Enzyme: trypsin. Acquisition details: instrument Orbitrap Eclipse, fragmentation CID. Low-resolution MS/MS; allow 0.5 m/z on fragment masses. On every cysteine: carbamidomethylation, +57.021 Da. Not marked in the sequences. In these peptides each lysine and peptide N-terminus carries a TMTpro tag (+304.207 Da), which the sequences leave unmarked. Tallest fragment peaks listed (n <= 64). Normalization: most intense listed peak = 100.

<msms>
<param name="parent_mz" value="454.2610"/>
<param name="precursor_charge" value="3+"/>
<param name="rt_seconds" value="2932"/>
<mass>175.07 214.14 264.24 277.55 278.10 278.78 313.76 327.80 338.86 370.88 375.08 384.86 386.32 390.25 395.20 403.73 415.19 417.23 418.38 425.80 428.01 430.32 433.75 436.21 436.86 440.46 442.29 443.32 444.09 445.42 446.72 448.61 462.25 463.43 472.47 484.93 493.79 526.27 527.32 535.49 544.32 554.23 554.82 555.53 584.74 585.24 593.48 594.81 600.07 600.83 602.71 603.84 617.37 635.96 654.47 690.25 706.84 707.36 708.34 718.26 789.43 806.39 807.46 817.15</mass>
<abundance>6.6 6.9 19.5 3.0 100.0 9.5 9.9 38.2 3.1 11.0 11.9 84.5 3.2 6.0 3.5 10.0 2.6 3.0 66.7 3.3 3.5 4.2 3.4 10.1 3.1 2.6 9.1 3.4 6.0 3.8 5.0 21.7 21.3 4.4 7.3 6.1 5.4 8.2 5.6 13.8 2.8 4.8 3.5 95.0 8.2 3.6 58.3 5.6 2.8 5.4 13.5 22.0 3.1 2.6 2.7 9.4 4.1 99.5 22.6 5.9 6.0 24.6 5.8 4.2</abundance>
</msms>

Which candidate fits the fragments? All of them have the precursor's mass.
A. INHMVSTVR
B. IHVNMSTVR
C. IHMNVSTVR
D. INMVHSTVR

Best fit: B
Matched fragment ions of the b and y series: 9 for A, 16 for B, 12 for C and 9 for D.

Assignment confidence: high, 99%
Marked peaks: y1 175.07 | y3 375.08 | y4 462.25 | y5 593.48 | y6 707.36 | y7 806.39 | y7(2+) 403.73 | y8(2+) 472.47 | b1 418.38 | b2 555.53 | b2(2+) 278.10 | b3 654.47 | b3(2+) 327.80 | b4(2+) 384.86 | b6(2+) 493.79 | b7(2+) 544.32 | b7-H2O(2+) 535.49 | b8-H2O(2+) 584.74 | parent-H2O(3+) 448.61 | y4 isotope 463.43 | y6 isotope 708.34 | y7 isotope 807.46